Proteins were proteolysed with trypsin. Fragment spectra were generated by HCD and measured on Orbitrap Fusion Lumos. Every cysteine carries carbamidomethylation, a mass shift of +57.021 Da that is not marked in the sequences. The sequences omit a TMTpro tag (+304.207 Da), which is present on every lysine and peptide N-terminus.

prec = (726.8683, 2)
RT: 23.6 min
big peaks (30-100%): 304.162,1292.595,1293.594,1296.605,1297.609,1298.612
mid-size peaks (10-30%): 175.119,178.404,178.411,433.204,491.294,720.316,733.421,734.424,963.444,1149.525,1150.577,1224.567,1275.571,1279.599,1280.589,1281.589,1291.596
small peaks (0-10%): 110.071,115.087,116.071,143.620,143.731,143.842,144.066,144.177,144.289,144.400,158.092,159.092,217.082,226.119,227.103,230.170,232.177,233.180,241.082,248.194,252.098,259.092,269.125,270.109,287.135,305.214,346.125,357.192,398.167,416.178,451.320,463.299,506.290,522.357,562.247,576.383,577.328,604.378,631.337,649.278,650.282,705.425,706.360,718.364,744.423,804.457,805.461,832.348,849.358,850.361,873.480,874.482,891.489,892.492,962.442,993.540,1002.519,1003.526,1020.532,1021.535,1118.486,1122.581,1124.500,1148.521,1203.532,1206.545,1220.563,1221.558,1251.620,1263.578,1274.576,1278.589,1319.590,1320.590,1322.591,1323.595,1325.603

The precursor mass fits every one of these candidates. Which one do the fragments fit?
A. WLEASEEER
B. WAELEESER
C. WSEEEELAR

Option A. Ion matches (b and y): 14 for A, 6 for B and 3 for C.

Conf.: 99%
Peak identities:
158.09 y1-NH3
159.09 imm W
175.12 y1
287.14 y2-NH3
304.16 y2
305.21 cleaved tag
346.13 int(SEE)
416.18 y3-NH3
433.20 y3
463.30 a1
491.29 b1
562.25 y4
576.38 a2
604.38 b2
649.28 y5
705.43 a3
720.32 y6
733.42 b3
804.46 b4
849.36 y7
873.48 b5-H2O
891.49 b5
962.44 y8
1002.52 b6-H2O
1020.53 b6